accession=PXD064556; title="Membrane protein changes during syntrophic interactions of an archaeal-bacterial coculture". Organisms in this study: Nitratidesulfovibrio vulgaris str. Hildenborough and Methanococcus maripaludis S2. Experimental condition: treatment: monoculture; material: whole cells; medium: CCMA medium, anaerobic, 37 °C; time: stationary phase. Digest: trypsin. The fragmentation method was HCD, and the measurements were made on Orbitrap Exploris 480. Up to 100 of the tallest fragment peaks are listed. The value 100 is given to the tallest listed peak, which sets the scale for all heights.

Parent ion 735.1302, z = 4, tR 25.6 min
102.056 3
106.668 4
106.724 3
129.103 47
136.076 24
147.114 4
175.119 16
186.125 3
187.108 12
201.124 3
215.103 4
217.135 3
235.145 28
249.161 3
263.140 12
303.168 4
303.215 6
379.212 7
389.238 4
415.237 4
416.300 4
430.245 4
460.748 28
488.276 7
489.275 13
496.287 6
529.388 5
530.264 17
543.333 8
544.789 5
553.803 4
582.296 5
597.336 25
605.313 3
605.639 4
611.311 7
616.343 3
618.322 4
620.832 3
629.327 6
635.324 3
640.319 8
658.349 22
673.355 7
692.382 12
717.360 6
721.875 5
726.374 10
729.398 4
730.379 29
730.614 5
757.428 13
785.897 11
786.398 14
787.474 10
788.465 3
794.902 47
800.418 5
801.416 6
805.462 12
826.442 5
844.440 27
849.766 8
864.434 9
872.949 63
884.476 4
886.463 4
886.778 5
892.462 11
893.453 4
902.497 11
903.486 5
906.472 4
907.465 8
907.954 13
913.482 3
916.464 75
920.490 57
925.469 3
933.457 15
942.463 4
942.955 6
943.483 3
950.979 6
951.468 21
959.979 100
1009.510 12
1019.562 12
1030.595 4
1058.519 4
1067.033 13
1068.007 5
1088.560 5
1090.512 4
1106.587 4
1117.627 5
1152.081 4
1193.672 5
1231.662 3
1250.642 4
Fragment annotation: 175.119 y1 +R, 303.215 y2 +K, 416.300 y3 +I, 529.388 y4 +L, 787.474 y6 +EE, 902.497 y7 +D, 1030.595 y8 +K, 1117.627 y9 +S, 1231.662 y10 +N, 616.343 y10++, 673.355 y11++ +N, 730.379 y12++ +N, 794.902 y13++ +E, 530.264 y13+++, 844.440 y14++ +V, 872.949 y15++ +G, 582.296 y15+++, 916.464 y16++ +S, 611.311 y16+++, 959.979 y17++ +S, 640.319 y17+++, 1009.510 y18++ +V, 1067.033 y19++ +D, 1152.081 y21++ +GI, 849.766 y23+++ +PF, 892.462 y24+++ +K, 925.469 y25+++ +V, 263.140 b2 +YV, 692.382 b6, 805.462 b7 +I, 920.490 b8 +D, 460.748 b8++, 1019.562 b9 +V, 1106.587 b10 +S, 553.803 b10++, 1250.642 b12 +SG, 884.476 y7-H2O, 721.875 y12-NH3++, 785.897 y13-H2O++, 786.398 y13-NH3++, 864.434 y15-NH3++, 907.465 y16-H2O++, 907.954 y16-NH3++, 950.979 y17-H2O++, 951.468 y17-NH3++, 1058.519 y19-NH3++, 618.322 b5-NH3, 544.789 b10-H2O++, 235.145 a2, 187.108 internal VS, 215.103 internal DV, 415.237 internal PFGI, 430.245 internal KPFG, 629.327 internal PFGIDV, 102.056 imm. E, 136.076 imm. Y
Assignment: YVKPFGIDVSSGVENNNSKDEELIKR, very high
Mods: none; Elemental formula: C128H205N35O44; Share of listed intensity explained: 73%; Taxon: Methanococcus maripaludis; Order not fixed by the main ion series: P4-F5